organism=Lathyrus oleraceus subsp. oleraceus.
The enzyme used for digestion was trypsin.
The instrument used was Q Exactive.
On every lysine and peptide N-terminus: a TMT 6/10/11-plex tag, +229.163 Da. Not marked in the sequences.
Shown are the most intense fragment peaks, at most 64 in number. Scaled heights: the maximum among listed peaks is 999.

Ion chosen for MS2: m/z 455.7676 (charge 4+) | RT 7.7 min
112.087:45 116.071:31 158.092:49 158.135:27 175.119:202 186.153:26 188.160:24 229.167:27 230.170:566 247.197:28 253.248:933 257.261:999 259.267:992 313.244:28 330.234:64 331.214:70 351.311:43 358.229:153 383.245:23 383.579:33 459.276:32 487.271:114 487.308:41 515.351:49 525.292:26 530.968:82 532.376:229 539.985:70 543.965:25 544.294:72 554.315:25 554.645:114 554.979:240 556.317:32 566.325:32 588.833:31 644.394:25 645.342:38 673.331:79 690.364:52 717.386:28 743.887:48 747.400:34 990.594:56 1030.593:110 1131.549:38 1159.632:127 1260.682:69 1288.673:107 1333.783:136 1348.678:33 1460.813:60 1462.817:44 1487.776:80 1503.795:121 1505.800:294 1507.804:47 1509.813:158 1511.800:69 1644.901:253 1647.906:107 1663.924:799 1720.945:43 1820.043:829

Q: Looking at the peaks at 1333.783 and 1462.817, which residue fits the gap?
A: They sit 129.034 apart, and that matches glutamate (E) (residue mass 129.043).

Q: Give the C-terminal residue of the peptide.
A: R, arginine.

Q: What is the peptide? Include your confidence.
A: QEGEKEEKR
Probability: 99%
Other possibilities: none in contention

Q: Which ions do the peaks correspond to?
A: 175.119 = y(1), 532.376 = y(2), 331.214 = y(3)^2, 383.245 = y(5)^3, 1333.783 = y(7), 1462.817 = y(8), 358.229 = b(1), 487.271 = b(2), 544.294 = b(3), 673.331 = b(4), 1030.593 = b(5), 1159.632 = b(6), 1288.673 = b(7), 158.092 = y(1)-NH3, 515.351 = y(2)-NH3, 644.394 = y(3)-NH3, 330.234 = a(1), 459.276 = a(2), 645.342 = a(4), 1260.682 = a(7), 1820.043 = precursor, 112.087 = imm(R-NH3), 230.170 = cleaved tag, 383.579 = y(5)^3 13C